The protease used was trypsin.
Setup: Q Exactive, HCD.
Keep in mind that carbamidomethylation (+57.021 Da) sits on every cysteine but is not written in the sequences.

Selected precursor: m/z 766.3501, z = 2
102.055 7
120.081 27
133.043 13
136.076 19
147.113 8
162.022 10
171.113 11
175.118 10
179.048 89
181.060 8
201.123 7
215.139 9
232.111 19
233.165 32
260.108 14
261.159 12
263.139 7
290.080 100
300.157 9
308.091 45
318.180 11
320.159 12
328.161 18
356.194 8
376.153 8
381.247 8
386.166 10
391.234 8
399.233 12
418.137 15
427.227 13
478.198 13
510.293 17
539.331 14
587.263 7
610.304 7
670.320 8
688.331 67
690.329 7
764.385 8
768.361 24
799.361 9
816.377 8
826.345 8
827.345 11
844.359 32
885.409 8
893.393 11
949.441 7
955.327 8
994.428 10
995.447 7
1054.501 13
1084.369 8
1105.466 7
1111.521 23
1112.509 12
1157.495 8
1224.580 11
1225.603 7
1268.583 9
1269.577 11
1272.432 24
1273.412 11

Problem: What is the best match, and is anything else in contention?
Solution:
  AAGGAVCEQPLGLEC, probability 0.99

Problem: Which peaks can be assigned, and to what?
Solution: 102.055 (immonium E), 133.043 (immonium C(cam)), 171.113 (int AV), 179.048 (y1), 232.111 (int VC-CO), 260.108 (int VC), 290.080 (y2-H2O), 300.157 (int GLE), 308.091 (y2), 328.161 (b5), 381.247 (int PLGL), 399.233 (a6), 418.137 (int CEQ), 427.227 (b6), 478.198 (y4), 510.293 (int PLGLE), 587.263 (b7), 670.320 (y6-H2O), 688.331 (y6), 799.361 (y7-NH3), 826.345 (b9-H2O), 827.345 (b9-NH3), 844.359 (b9), 1054.501 (b11), 1105.466 (y9), 1111.521 (b12)

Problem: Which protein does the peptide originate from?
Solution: Mucin-5B (MUC5B, Q9HC84), residues 2346 to 2360.

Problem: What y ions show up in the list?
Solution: y1, y2, y4, y6 and y9.

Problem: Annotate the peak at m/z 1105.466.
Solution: The peak at m/z 1105.466 comes from y9, that is, the last 9 residues (CEQPLGLEC), charge 1+.